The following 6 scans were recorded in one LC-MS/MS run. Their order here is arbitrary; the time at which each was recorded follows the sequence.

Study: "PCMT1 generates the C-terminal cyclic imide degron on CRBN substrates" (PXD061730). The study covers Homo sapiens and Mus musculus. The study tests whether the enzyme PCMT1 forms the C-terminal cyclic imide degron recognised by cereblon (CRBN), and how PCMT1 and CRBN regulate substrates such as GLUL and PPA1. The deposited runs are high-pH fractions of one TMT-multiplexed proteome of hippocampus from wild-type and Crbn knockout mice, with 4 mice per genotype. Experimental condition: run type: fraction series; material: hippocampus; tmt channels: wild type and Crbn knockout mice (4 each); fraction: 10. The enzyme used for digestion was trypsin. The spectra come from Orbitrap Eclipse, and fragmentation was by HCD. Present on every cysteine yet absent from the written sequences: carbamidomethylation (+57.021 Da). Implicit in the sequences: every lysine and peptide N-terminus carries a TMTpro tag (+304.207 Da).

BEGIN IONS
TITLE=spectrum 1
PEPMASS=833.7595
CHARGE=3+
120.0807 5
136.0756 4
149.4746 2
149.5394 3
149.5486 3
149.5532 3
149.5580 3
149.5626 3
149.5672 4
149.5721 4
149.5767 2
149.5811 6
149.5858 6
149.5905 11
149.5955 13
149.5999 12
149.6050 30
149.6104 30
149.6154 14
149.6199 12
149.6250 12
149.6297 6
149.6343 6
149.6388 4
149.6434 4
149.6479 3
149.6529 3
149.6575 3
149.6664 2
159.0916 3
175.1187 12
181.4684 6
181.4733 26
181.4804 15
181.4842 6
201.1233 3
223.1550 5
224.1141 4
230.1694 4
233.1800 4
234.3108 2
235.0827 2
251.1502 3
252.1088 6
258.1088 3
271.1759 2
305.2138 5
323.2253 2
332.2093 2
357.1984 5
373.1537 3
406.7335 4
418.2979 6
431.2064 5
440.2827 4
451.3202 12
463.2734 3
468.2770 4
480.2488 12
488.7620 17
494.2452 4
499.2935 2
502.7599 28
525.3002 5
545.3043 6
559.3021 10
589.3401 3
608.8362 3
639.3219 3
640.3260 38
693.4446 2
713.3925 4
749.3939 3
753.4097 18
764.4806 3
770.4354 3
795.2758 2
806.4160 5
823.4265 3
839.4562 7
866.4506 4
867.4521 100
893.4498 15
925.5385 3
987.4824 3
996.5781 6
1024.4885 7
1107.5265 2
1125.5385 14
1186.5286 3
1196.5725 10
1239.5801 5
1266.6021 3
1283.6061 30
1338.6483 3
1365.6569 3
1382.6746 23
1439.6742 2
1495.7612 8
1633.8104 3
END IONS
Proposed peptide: YGDLNHLVSATMSGVTTCLR
Conf.: secure
Annotation:
y1+ 175.1187
y6+ 749.3939
y7+ 806.4160
y8+ 893.4498
y9+ 1024.4885
y10+ 1125.5385
y11+ 1196.5725
y12+ 1283.6061
y13+ 1382.6746
y14+ 1495.7612
b1+ 468.2770
b2+ 525.3002
b3+ 640.3260
b4+ 753.4097
b5+ 867.4521
b6++ 502.7599
b7++ 559.3021
b8++ 608.8362
y2-NH3+ 271.1759
y3-NH3+ 431.2064
y10-H2O+ 1107.5265
y13-NH3+ 1365.6569
b6-NH3+ 987.4824
b6-NH3++ 494.2452
a1+ 440.2827
a5+ 839.4562
VT internal 201.1233
HL-CO internal 223.1550
NH-CO internal 224.1141
HL internal 251.1502
NH internal 252.1088
immonium Y 136.0756
cleaved tag 305.2138
RT: 151.4 min

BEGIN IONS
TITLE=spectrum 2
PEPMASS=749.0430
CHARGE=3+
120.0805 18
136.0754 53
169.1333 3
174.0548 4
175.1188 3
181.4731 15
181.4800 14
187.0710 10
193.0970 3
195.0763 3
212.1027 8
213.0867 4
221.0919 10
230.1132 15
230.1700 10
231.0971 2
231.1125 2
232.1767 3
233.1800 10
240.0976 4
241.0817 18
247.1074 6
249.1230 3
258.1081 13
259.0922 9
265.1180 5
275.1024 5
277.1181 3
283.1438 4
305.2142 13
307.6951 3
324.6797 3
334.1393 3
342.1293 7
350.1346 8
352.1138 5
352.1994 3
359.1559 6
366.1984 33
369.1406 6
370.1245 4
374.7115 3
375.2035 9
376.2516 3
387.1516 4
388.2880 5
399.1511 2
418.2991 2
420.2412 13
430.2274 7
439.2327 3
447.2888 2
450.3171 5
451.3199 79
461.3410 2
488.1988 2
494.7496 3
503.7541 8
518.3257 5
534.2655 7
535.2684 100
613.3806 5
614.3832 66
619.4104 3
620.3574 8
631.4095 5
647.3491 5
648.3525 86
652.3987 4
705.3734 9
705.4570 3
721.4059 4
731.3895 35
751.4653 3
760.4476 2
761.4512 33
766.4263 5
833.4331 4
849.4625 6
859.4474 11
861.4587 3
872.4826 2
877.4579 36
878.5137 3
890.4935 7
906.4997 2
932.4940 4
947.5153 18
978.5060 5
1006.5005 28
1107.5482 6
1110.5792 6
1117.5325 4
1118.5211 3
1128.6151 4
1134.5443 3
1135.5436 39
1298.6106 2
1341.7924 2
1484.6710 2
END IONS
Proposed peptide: DDITQEEYGEFYK
Conf.: secure
Annotation:
y1+ 451.3199
y2+ 614.3832
y2++ 307.6951
y3+ 761.4512
y4+ 890.4935
y5+ 947.5153
y6+ 1110.5792
b1+ 420.2412
b2+ 535.2684
b3+ 648.3525
b5+ 877.4579
b6+ 1006.5005
b7+ 1135.5436
b8+ 1298.6106
b10+ 1484.6710
y4-H2O+ 872.4826
b4-H2O+ 731.3895
b5-H2O+ 859.4474
b7-H2O+ 1117.5325
b7-NH3+ 1118.5211
a3+ 620.3574
a5+ 849.4625
a6+ 978.5060
a7+ 1107.5482
GE internal 187.0710
YG-CO internal 193.0970
TQ-H2O internal 212.1027
YG internal 221.0919
TQ internal 230.1132
EE-CO internal 231.0971
QE-H2O internal 240.0976
EE-H2O internal 241.0817
EF-CO internal 249.1230
QE internal 258.1081
EE internal 259.0922
EF internal 277.1181
GEF internal 334.1393
EYG internal 350.1346
TQE internal 359.1559
QEE-H2O internal 369.1406
QEE internal 387.1516
TQEE internal 488.1988
immonium F 120.0805
immonium Y 136.0754
cleaved tag 305.2142
RT: 109.8 min

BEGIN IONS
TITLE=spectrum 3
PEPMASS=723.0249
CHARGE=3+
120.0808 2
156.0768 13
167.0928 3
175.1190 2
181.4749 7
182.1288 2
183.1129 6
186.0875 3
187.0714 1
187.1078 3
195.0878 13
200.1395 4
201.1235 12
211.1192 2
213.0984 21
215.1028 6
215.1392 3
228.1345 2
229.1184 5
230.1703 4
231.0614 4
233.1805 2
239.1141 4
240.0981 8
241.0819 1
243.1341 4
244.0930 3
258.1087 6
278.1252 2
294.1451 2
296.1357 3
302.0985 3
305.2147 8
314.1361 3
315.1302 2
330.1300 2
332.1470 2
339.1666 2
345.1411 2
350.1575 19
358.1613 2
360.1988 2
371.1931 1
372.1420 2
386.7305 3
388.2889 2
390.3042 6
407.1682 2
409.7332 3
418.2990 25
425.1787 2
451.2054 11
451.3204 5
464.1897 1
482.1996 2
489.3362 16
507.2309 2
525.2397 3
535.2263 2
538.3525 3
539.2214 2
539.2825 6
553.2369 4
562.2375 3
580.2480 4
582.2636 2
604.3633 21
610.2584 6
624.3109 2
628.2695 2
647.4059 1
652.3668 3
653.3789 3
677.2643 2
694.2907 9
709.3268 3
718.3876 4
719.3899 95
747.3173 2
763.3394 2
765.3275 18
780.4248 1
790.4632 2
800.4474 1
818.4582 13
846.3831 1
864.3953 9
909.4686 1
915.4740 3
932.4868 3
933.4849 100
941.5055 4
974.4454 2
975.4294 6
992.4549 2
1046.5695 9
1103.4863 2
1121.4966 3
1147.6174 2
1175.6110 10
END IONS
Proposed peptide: LADDVDLEQVANETHGH
Conf.: secure
Annotation:
y1+ 156.0768
y2+ 213.0984
y3+ 350.1575
y4+ 451.2054
y5+ 580.2480
y6+ 694.2907
y7+ 765.3275
y8+ 864.3953
y9+ 992.4549
y10+ 1121.4966
b1+ 418.2990
b2+ 489.3362
b3+ 604.3633
b4+ 719.3899
b5+ 818.4582
b6+ 933.4849
b7+ 1046.5695
b8+ 1175.6110
y2-H2O+ 195.0878
y3-H2O+ 332.1470
y5-H2O+ 562.2375
y6-NH3+ 677.2643
y7-H2O+ 747.3173
y8-H2O+ 846.3831
y9-H2O+ 974.4454
y9-NH3+ 975.4294
y10-H2O+ 1103.4863
b5-H2O+ 800.4474
b6-H2O+ 915.4740
a1+ 390.3042
a5+ 790.4632
a8+ 1147.6174
AN internal 186.0875
AD internal 187.0714
DV-CO internal 187.1078
QV-CO internal 200.1395
DL-CO internal 201.1235
TH-CO internal 211.1192
DV internal 215.1028
LE-CO internal 215.1392
QV internal 228.1345
DL internal 229.1184
DD internal 231.0614
TH internal 239.1141
EQ-H2O internal 240.0981
LE internal 243.1341
NE internal 244.0930
EQ internal 258.1087
THG-H2O internal 278.1252
THG internal 296.1357
ADD internal 302.0985
ANE internal 315.1302
DDV internal 330.1300
NET internal 345.1411
DLE internal 358.1613
LEQ internal 371.1931
ETHG internal 425.1787
NETH internal 482.1996
cleaved tag 305.2147
RT: 110.2 min

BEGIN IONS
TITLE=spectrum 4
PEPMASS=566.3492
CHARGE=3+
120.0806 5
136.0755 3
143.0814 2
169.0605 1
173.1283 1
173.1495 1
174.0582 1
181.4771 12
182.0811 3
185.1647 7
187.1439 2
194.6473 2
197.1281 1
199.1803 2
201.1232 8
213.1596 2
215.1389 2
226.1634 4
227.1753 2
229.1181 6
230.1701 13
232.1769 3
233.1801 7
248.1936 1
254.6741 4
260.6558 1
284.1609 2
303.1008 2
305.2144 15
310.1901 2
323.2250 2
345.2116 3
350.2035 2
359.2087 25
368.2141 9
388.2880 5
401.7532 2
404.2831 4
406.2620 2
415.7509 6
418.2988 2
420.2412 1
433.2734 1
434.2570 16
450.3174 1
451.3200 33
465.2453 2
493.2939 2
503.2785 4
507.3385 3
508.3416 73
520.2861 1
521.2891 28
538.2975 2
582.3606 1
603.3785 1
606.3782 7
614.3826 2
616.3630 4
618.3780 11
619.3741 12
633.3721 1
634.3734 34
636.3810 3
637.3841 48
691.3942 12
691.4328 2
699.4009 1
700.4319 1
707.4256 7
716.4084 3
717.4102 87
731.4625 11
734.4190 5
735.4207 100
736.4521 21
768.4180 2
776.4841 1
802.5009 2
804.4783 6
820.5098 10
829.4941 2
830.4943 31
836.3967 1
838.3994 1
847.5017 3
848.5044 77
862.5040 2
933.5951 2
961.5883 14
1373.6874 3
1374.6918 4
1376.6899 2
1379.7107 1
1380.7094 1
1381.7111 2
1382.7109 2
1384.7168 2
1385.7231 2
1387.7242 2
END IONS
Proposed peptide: ESLTLIVEGK
Conf.: secure
Annotation:
y1+ 451.3200
y1++ 226.1634
y2+ 508.3416
y2++ 254.6741
y3+ 637.3841
y4+ 736.4521
b1+ 434.2570
b2+ 521.2891
b3+ 634.3734
b4+ 735.4207
b5+ 848.5044
b6+ 961.5883
y3-H2O+ 619.3741
y3-H2O++ 310.1901
b2-H2O+ 503.2785
b3-H2O+ 616.3630
b4-H2O+ 717.4102
b5-H2O+ 830.4943
a1+ 406.2620
a2+ 493.2939
a3+ 606.3782
a4+ 707.4256
a5+ 820.5098
a6+ 933.5951
SL-CO internal 173.1283
IV-CO internal 185.1647
LT-CO internal 187.1439
LT-H2O internal 197.1281
LI-CO internal 199.1803
SL internal 201.1232
IV internal 213.1596
LT internal 215.1389
LI internal 227.1753
VE internal 229.1181
cleaved tag 305.2144
RT: 126.7 min

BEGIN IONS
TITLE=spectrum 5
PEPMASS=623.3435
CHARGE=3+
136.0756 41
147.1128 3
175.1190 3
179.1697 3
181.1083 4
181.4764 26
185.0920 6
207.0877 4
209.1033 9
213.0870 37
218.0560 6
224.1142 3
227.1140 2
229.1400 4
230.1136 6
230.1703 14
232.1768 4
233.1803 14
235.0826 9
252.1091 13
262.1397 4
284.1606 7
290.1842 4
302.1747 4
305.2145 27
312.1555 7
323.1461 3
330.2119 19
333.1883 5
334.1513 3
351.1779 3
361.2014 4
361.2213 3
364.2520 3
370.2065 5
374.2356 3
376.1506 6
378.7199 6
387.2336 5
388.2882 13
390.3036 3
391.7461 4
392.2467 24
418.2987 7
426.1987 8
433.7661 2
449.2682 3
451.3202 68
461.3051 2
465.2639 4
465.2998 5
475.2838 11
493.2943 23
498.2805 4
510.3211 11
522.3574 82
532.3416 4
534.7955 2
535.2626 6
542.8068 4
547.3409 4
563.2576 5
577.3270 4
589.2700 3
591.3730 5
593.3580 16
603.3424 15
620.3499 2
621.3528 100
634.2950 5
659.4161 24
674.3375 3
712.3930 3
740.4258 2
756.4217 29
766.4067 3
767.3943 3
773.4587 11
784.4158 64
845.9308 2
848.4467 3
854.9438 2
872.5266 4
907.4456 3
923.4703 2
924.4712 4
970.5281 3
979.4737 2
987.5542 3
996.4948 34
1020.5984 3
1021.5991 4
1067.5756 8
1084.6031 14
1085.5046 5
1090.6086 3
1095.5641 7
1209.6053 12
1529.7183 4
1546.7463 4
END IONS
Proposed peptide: STQYPDVNHAK
Conf.: secure
Annotation:
y1+ 451.3202
y2+ 522.3574
y3+ 659.4161
y3++ 330.2119
y4+ 773.4587
y4++ 387.2336
y5+ 872.5266
y6+ 987.5542
y7+ 1084.6031
y7++ 542.8068
b1+ 392.2467
b2+ 493.2943
b3+ 621.3528
b4+ 784.4158
b6+ 996.4948
b7+ 1095.5641
b8+ 1209.6053
y4-NH3++ 378.7199
y6-NH3+ 970.5281
y7-NH3+ 1067.5756
b2-H2O+ 475.2838
b3-H2O+ 603.3424
b4-H2O+ 766.4067
b4-NH3+ 767.3943
b6-NH3+ 979.4737
a1+ 364.2520
a2+ 465.2998
a3+ 593.3580
a4+ 756.4217
HA-CO internal 181.1083
PD-CO internal 185.0920
HA internal 209.1033
PD internal 213.0870
NH-CO internal 224.1142
TQ internal 230.1136
NH internal 252.1091
PDV internal 312.1555
NHA internal 323.1461
VNH internal 351.1779
YPD internal 376.1506
PDVN internal 426.1987
PDVNH internal 563.2576
PDVNHA internal 634.2950
immonium Y 136.0756
cleaved tag 305.2145
RT: 75.7 min

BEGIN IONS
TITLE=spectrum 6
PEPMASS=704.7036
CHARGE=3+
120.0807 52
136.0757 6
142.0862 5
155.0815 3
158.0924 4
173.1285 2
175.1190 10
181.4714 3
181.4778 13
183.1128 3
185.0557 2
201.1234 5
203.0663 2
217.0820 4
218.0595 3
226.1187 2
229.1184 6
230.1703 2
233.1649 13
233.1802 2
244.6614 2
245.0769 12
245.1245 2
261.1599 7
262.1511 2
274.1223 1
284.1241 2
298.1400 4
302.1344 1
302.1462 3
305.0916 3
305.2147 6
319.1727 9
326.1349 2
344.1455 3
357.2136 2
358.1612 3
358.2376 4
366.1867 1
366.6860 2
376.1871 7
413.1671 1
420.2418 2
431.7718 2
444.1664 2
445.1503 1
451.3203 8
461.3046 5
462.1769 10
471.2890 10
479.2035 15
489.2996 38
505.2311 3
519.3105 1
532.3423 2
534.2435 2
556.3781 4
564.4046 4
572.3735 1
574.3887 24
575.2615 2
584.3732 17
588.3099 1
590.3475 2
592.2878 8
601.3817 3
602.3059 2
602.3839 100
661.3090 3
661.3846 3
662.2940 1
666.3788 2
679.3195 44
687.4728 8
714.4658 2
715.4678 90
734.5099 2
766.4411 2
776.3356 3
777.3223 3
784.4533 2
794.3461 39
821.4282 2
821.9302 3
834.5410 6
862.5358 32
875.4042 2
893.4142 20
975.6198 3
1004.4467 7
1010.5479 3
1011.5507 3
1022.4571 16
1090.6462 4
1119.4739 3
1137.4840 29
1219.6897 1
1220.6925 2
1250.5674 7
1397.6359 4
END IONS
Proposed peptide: PSIIFIDEVDSLCGSR
Conf.: secure
Annotation:
y1+ 175.1190
y2+ 262.1511
y3+ 319.1727
y4+ 479.2035
y5+ 592.2878
y6+ 679.3195
y7+ 794.3461
y8+ 893.4142
y9+ 1022.4571
y10+ 1137.4840
y11+ 1250.5674
y12+ 1397.6359
b2+ 489.2996
b3+ 602.3839
b4+ 715.4678
b5+ 862.5358
b6+ 975.6198
b7+ 1090.6462
b8+ 1219.6897
y1-NH3+ 158.0924
y2-NH3+ 245.1245
y3-NH3+ 302.1462
y4-NH3+ 462.1769
y5-NH3+ 575.2615
y6-H2O+ 661.3090
y6-NH3+ 662.2940
y7-H2O+ 776.3356
y7-NH3+ 777.3223
y8-H2O+ 875.4042
y9-H2O+ 1004.4467
y10-H2O+ 1119.4739
b2-H2O+ 471.2890
b3-H2O+ 584.3732
a2+ 461.3046
a3+ 574.3887
a4+ 687.4728
a5+ 834.5410
SI-CO internal 173.1285
SI-H2O internal 183.1128
DS-H2O internal 185.0557
SI internal 201.1234
DS internal 203.0663
DE-CO internal 217.0820
CG internal 218.0595
ID internal 229.1184
IF-CO internal 233.1649
DE internal 245.0769
IF internal 261.1599
LC internal 274.1223
VDS-H2O internal 284.1241
VDS internal 302.1344
CGS internal 305.0916
DEV-H2O internal 326.1349
DEV internal 344.1455
IDE internal 358.1612
FID internal 376.1871
FIDE internal 505.2311
immonium F 120.0807
cleaved tag 305.2147
b8+ isotope 1220.6925
RT: 158.2 min